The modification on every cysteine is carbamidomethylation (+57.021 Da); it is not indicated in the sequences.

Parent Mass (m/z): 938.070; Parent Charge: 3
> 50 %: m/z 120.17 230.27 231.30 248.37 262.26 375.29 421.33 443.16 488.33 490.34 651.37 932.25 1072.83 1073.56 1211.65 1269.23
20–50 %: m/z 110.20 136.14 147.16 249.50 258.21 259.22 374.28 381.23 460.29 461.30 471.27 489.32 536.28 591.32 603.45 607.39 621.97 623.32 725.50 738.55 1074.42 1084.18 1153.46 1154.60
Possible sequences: {"QFDNYGEEFTMHDTIGCYLDIDK isolated at M+1": "60%", "QFDN[Deamidated]YGEEFTMHDTIGCYLDIDK": "15%"}
Measured neutral mass: 2811.188 Da (M+1 peak)
Peak identities (top candidate):
110.20	imm. H
120.17	imm. F
136.14	imm. Y
147.16	y1
248.37	a2
258.21	b2-H2O
259.22	b2-NH3
262.26	y2
374.28	b3-NH3
375.29	y3
490.34	y4
603.45	y5
725.50	y12²⁺ or b6
1072.83	y18²⁺

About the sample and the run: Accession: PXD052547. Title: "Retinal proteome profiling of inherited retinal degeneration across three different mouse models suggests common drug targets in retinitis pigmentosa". This one is from Mus musculus. Experimental condition: material: retina; genotype: RhoP23H/WT heterozygous; health: retinitis pigmentosa model (autosomal dominant). Enzymatic digestion was performed using trypsin. The measurements used Orbitrap Fusion Lumos as the mass spectrometer and HCD for fragmentation. Fragment tolerance: 0.5 m/z.